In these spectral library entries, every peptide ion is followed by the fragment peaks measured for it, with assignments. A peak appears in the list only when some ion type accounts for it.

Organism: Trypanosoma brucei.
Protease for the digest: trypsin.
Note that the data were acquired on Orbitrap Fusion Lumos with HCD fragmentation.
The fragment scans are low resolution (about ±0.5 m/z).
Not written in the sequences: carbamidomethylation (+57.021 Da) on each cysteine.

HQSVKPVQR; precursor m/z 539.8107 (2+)
```
m/z 175.1: 15 <y1>;
m/z 248.2: 8 <b2-H2O>;
m/z 249.1: 28 <b2-NH3>;
m/z 266.2: 48 <b2>;
m/z 353.1: 10 <b3>;
m/z 407.3: 4 <y7 2+>;
m/z 434.2: 6 <b4-H2O>;
m/z 452.2: 5 <b4>;
m/z 462.5: 40 <y8-H2O 2+>;
m/z 471.5: 26 <y8 2+>;
m/z 481.3: 5 <y4-H2O>;
m/z 482.3: 6 <y4-NH3>;
m/z 499.3: 37 <y4>;
m/z 500.4: 9 <y4 13C>;
m/z 531.0: 25 <p-H2O 2+>;
m/z 627.4: 18 <y5>;
m/z 628.4: 6 <y5 13C>;
m/z 726.5: 17 <y6>;
m/z 727.6: 6 <y6 13C>;
m/z 795.6: 5 <y7-H2O>;
m/z 813.6: 100 <y7>;
m/z 814.5: 44 <y7 13C>;
m/z 924.6: 7 <y8-NH3>;
m/z 941.7: 37 <y8>;
m/z 942.6: 27 <y8 13C>
```
Probability: 99%

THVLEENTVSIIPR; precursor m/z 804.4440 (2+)
```
m/z 158.1: 13 <y1-NH3>;
m/z 175.1: 18 <y1>;
m/z 211.1: 10 <a2>;
m/z 239.2: 100 <b2>;
m/z 272.2: 18 <y2>;
m/z 338.3: 62 <b3>;
m/z 385.3: 13 <y3>;
m/z 451.3: 12 <b4>;
m/z 498.4: 11 <y4>;
m/z 585.4: 14 <y5>;
m/z 684.4: 16 <y6>;
m/z 823.5: 9 <b7>;
m/z 899.6: 19 <y8>;
m/z 1028.6: 23 <y9>;
m/z 1029.6: 13 <y9 13C>;
m/z 1157.7: 40 <y10>;
m/z 1158.7: 20 <y10 13C>;
m/z 1270.8: 72 <y11>;
m/z 1271.8: 37 <y11 13C>;
m/z 1369.9: 54 <y12>;
m/z 1370.8: 30 <y12 13C>
```
Probability: 99%

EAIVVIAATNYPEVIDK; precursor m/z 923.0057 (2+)
```
m/z 183.1: 22 <b2-H2O>;
m/z 201.0: 55 <b2>;
m/z 262.1: 35 <y2>;
m/z 296.1: 19 <b3-H2O>;
m/z 314.2: 78 <b3>;
m/z 375.2: 30 <y3>;
m/z 385.3: 27 <a4>;
m/z 395.3: 24 <b4-H2O>;
m/z 413.2: 90 <b4>;
m/z 414.4: 22 <b4 13C>;
m/z 474.2: 28 <y4>;
m/z 484.3: 31 <a5>;
m/z 512.3: 45 <b5>;
m/z 585.3: 18 <y5-H2O>;
m/z 603.2: 22 <y5>;
m/z 625.4: 32 <b6>;
m/z 700.4: 100 <y6>;
m/z 701.4: 37 <y6 13C>;
m/z 863.6: 35 <y7>;
m/z 977.4: 19 <y8>;
m/z 1078.6: 39 <y9>;
m/z 1079.6: 27 <y9 13C>;
m/z 1128.6: 23 <b11-NH3>;
m/z 1149.7: 48 <y10>;
m/z 1150.6: 31 <y10 13C>;
m/z 1220.6: 67 <y11>;
m/z 1221.6: 42 <y11 13C>;
m/z 1333.8: 49 <y12>;
m/z 1334.8: 36 <y12 13C>;
m/z 1432.9: 25 <y13>;
m/z 1433.9: 23 <y13 13C>
```
Probability: 99%